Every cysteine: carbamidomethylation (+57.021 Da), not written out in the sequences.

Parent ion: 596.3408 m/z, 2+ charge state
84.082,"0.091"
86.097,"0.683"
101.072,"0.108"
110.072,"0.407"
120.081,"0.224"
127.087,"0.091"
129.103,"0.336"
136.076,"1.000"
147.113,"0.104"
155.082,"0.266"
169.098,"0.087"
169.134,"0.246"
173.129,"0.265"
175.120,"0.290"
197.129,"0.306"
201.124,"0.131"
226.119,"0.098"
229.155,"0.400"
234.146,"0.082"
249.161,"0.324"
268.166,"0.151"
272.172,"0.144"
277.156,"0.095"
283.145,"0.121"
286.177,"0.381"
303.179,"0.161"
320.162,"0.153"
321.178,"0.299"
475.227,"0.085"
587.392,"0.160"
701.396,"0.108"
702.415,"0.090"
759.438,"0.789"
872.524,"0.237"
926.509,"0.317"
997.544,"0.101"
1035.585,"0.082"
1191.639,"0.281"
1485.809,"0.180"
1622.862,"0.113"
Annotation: y1 +R at 175.120; y5 at 587.392; y6 +D at 702.415; y7 +G at 759.438; y8 +I at 872.524; y9 +Y at 1035.585; b3 +GVY at 320.162; a2 at 129.103; Imm-L/I at 86.097; Imm-Y at 136.076
Sequence: GVYIGDTVVLR
Match confidence: 0.99
Alternatives: nothing close
Mods: none
Elemental formula: C54H90N14O16
Monoisotopic mass: 1190.6659 Da
Precursor error: +0.9 ppm
Matched intensity: 40%
Cleavages seen: 6 of 10
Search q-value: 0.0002
Protein match: DNA ligase (ligA, A0ABY3YZN0)
Protein's organism: Streptomyces rimosus
Residues the ladder does not order: G1-V2, T7-L10

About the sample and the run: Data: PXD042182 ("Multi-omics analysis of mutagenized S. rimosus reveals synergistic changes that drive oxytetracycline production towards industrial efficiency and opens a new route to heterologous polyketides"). The biological source of the sample is Streptomyces rimosus subsp. rimosus. Proteins were digested with trypsin. Run on Q Exactive HF. Note that fragments of known charge are reported as if singly charged.